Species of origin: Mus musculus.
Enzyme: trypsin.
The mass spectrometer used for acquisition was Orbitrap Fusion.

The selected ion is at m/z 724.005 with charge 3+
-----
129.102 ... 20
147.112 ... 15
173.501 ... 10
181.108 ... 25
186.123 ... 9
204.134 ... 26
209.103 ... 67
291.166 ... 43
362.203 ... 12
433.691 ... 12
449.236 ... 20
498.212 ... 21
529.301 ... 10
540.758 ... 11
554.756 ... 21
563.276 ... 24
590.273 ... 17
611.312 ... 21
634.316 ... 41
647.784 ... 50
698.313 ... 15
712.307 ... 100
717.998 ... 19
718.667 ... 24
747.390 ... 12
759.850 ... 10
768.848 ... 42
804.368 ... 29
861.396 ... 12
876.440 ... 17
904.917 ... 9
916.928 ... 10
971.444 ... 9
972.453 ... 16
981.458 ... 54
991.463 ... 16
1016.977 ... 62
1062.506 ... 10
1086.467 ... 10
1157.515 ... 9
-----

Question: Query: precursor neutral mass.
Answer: 2168.993 Da, the result of (m/z minus 1.00728) times 3.

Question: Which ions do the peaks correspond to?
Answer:
712.31 → b12++
209.10 → b2
1016.98 → y19++
981.46 → y18++
647.78 → b11++
291.17 → y3
768.85 → b13++
634.32 → y7
804.37 → b14++
204.13 → y2
181.11 → a2
563.28 → y6
554.76 → b9++
498.21 → b8++
129.10 → y1-H2O
449.24 → y5
718.00 → precursor-H2O+++
876.44 → y9
590.27 → b10++
991.46 → y10
972.45 → y18-H2O++
147.11 → y1
861.40 → b15++
433.69 → b7++
747.39 → y8
362.20 → y4
916.93 → y17++
759.85 → b13-H2O++
1062.51 → y11
186.12 → y2-H2O
904.92 → b16++

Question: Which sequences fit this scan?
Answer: HAEQERDELADEIANSASGK, 0.99